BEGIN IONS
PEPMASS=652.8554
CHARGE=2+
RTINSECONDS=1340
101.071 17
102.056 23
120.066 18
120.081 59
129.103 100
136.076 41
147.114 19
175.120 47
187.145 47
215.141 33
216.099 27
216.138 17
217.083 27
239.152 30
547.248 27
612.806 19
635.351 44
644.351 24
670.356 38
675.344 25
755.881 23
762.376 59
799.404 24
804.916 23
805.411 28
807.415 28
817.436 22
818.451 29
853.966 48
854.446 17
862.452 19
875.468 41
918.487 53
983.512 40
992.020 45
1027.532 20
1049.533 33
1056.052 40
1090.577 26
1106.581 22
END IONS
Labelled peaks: Imm-E 102.056, Imm-F 120.081, y1 175.120, b2-NH3 239.152, y5 635.351, p-NH3^2+ 644.351, b6 670.356, b7 799.404, y7 807.415, b9 983.512, y9 1049.533
Best hit: VRLEGDEALFR
Conf.: 99%
PTMs: none
Formula: C57H93N17O18
Calculated monoisotopic mass: 1303.6884 Da
Precursor mass error: +6.0 ppm
Cleavages seen: 6 of 10
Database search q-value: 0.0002
Protein match: Histidinol dehydrogenase (hisD, A0A8S0X6C4)
Observed mass: 1303.696 Da
Residues the ladder does not order: V1-R2, L3-E4, G5-D6, A8-L9
Probable second peptide in the scan: TGSIKPHTKFSGEVYVLSKEEGGR, 4+, precursor 652.34. Ions: y5 547.248, y6 675.344, y7 762.376, y8 875.468

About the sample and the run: Sample source (organism): Acididesulfobacillus acetoxydans. The sample: strain: DSM 29876; material: cells; medium: anoxic basal medium with glycerol and yeast extract; time: mid-exponential phase; treatment: sulfate as electron acceptor (20 mM sulfate). Proteolysis: trypsin. MS instrument: Orbitrap Exploris 480 | fragmentation: HCD.